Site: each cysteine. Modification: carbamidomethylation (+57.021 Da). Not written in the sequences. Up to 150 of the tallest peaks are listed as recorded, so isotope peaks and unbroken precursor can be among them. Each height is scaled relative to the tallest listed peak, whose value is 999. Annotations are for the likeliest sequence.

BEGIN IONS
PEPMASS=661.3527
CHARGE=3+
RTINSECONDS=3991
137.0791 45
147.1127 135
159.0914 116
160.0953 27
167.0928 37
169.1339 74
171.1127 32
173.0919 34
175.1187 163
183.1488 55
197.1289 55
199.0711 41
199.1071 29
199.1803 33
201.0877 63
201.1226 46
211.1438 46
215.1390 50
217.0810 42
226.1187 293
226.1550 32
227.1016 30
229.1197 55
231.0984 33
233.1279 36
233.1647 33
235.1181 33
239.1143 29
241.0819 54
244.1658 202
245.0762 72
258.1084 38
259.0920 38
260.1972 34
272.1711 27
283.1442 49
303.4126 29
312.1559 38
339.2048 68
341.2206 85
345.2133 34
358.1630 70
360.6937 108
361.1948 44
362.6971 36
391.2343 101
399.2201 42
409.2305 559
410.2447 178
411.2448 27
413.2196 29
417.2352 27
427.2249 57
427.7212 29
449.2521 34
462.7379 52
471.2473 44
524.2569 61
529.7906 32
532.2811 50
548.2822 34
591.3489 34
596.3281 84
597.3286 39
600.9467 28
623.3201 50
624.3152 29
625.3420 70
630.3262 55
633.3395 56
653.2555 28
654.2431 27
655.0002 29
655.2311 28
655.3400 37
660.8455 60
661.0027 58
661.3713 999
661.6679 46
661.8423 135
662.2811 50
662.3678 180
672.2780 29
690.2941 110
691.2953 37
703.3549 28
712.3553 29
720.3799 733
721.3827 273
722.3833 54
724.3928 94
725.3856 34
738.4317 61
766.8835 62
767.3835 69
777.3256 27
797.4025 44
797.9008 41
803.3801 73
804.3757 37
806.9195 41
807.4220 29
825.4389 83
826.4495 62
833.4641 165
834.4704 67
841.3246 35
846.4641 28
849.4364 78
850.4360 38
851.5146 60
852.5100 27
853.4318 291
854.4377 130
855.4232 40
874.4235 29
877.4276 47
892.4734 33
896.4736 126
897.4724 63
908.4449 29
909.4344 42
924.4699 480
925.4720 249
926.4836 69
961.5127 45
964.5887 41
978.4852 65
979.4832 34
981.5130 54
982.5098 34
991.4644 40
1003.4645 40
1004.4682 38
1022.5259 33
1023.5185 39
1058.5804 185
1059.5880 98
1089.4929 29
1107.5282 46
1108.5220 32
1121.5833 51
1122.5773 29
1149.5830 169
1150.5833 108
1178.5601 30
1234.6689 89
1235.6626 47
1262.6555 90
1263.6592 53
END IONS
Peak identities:
ion	m/z
y1	175.1187
y3	409.2305
y4	524.2569
y5	623.3201
y6	720.3799
y6 2+	360.6937
y7	833.4641
y7 2+	417.2352
y8	961.5127
y9	1058.5804
y9 2+	529.7906
b4	410.2447
b5	596.3281
b6	724.3928
b6 2+	362.6971
b7	853.4318
b7 2+	427.2249
b8	924.4699
b8 2+	462.7379
b10	1149.5830
b11	1262.6555
y6-NH3	703.3549
a7	825.4389
a8	896.4736
a10	1121.5833
a11	1234.6689
internal-PV-CO	169.1339
internal-EA-CO	173.0919
internal-LP-CO	183.1488
internal-PV	197.1289
internal-EA	201.0877
internal-LP	211.1438
internal-PQ	226.1187
internal-PH	235.1181
internal-QE	258.1084
internal-PVD	312.1559
internal-PQL	339.2048
imm W	159.0914
imm W 13C	160.0953
y6 2+ 13C	361.1948
b4 13C	411.2448
b5 13C	597.3286
y6 13C	721.3827
y6 13C2	722.3833
a7 13C	826.4495
y7 13C	834.4704
b7 13C	854.4377
a8 13C	897.4724
b8 13C	925.4720
b8 13C2	926.4836
y9 13C	1059.5880
a10 13C	1122.5773
b10 13C	1150.5833
a11 13C	1235.6626
b11 13C	1263.6592
Peptide call: RGPVWQEAPQLPVDPHR
Reliability: secure
Also possible: none
Modified residues: none
Calculated mass: 1981.0282 Da
Matched intensity: 54%
Cleavages seen: 12 of 16
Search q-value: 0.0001
Residues whose order the peaks leave open: R1-V4, P15-H16

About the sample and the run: Species: Homo sapiens. Conditions of this sample: material: cells; extract: anti-Flag immunoprecipitation. The peptides result from digestion with trypsin. Tandem mass spectra were obtained on Q Exactive HF by means of HCD fragmentation.